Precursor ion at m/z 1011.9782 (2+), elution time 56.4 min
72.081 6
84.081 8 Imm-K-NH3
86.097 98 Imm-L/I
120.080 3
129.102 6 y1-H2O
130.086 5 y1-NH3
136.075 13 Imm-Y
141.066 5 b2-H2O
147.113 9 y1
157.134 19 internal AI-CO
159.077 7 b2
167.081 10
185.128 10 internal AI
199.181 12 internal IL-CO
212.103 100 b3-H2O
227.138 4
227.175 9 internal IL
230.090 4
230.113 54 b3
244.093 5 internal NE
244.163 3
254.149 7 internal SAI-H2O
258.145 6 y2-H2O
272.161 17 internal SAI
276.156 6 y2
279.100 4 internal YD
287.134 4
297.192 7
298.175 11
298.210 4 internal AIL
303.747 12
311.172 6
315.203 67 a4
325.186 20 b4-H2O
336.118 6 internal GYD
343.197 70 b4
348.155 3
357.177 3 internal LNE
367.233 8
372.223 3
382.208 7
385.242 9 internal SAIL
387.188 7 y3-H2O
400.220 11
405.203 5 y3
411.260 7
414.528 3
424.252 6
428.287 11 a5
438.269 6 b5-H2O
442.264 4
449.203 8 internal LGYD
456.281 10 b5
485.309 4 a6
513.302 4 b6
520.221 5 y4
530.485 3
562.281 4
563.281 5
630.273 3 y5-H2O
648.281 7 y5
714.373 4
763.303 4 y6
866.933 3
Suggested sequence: ASAILGYDLNELDQDEEK
Confidence: 99%
Modified residues: none; Chemical formula: C86H135N21O35; Mass error: -0.5 ppm; Bonds covered: 11 of 17

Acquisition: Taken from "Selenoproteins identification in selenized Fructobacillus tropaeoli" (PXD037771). Organism(s): Fructobacillus tropaeoli. Recorded for this sample: strain: CRL 2034; material: cell-free extract; medium: MRSf; time: 24 h growth; extract: size-exclusion chromatography selenium peak fraction, trypsin digest. The protease here was trypsin. The fragmentation method was HCD, and the measurements were made on Q Exactive HF.